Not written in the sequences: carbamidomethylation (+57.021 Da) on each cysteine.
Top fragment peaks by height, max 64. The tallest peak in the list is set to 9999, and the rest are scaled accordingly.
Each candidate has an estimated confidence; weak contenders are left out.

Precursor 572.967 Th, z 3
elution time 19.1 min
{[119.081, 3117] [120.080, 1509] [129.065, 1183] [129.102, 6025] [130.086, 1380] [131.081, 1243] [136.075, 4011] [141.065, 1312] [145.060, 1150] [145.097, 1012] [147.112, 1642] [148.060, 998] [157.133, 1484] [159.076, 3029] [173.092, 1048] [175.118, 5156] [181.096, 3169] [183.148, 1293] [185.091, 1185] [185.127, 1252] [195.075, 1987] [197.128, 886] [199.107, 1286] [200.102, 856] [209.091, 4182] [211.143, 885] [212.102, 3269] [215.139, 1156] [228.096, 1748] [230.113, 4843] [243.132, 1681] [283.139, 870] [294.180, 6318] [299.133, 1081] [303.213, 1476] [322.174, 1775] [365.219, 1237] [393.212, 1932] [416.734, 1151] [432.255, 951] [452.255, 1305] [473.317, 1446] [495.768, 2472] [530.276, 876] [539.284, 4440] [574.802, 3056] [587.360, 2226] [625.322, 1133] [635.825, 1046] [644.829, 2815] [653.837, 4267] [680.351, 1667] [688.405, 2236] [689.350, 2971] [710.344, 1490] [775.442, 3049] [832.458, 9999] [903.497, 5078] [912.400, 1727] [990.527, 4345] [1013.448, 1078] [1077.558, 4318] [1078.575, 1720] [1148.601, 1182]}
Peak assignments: y1 at 175.12, y2 at 303.21, y4 at 473.32, y5 at 587.36, y5^2+ at 294.18, y6 at 688.41, y7 at 775.44, y8 at 832.46, y8^2+ at 416.73, y9 at 903.50, y9^2+ at 452.26, y10 at 990.53, y10^2+ at 495.77, y11 at 1077.56, y11^2+ at 539.28, y12 at 1148.60, y12^2+ at 574.80, y13^2+ at 625.32, y14^2+ at 653.84, y15^2+ at 689.35, y11-18^2+ at 530.28, y14-18^2+ at 644.83, y15-18^2+ at 680.35, b2-18 at 209.09, b3-18 at 322.17, b4-18 at 393.21, a2 at 199.11, int(AG) at 129.07, int(GT-28) at 131.08, int(GT-18) at 141.07, int(GS) at 145.06, int(TA-28) at 145.10, int(LA-28) at 157.13, int(GT) at 159.08, int(TA) at 173.09, int(PL-28) at 183.15, int(LA) at 185.13, int(PL) at 211.14, int(AGT-18) at 212.10, int(AGT) at 230.11
Match: EPLAGTASSAGSTNGIKR, almost certain, 99%
Mods: none
Molecular formula: C70H121N23O27
Monoisotopic mass: 1715.8802 Da
Source protein: Transmembrane protein (PTTT1_LOCUS33271, A0A8J9SB09)
Position in protein: 86-103
Neutral mass: 1715.879 Da

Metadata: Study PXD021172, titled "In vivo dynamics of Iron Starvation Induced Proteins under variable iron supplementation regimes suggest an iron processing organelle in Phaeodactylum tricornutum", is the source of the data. This one is from Phaeodactylum tricornutum. Recorded for this sample: material: cells. The proteins were cleaved with trypsin. What were the spectra measured on? Q Exactive Plus.